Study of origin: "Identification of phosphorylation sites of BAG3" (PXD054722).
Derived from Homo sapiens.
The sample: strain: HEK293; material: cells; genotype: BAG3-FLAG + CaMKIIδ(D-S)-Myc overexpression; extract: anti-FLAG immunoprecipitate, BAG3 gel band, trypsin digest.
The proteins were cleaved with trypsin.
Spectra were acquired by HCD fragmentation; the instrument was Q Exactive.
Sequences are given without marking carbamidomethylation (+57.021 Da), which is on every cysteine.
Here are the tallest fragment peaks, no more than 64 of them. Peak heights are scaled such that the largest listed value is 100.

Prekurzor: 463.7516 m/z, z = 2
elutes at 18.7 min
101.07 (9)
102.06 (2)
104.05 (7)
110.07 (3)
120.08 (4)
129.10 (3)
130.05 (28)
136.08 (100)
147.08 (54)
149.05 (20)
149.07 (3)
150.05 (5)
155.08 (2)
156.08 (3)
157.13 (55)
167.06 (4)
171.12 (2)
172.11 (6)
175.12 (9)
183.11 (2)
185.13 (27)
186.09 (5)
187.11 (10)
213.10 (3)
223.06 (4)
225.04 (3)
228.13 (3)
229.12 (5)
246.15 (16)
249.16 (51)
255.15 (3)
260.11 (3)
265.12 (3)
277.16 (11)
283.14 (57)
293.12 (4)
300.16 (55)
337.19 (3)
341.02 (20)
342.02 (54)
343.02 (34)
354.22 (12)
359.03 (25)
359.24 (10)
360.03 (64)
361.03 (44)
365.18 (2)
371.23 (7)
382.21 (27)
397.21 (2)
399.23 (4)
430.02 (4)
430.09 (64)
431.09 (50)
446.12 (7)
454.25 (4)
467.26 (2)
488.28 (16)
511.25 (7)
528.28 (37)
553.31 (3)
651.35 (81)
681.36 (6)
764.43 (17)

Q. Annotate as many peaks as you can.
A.
147.08: y1 +Q
246.15: y2 +V
528.28: y5 +PGQ
185.13: b2 +AI
300.16: b3 +D
399.23: b4 +V
681.36: b7 +PGQ
130.05: y1-NH3
228.13: y2-H2O
229.12: y2-NH3
511.25: y5-NH3
157.13: a2
371.23: a4
283.14: internal PGQ
382.21: internal VPGQ
101.07: Q immonium

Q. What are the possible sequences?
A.
1. AIDVPGQVQ, 99%

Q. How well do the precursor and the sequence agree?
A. Taking 463.7507 as the calculated m/z, the error equals +1.9 ppm.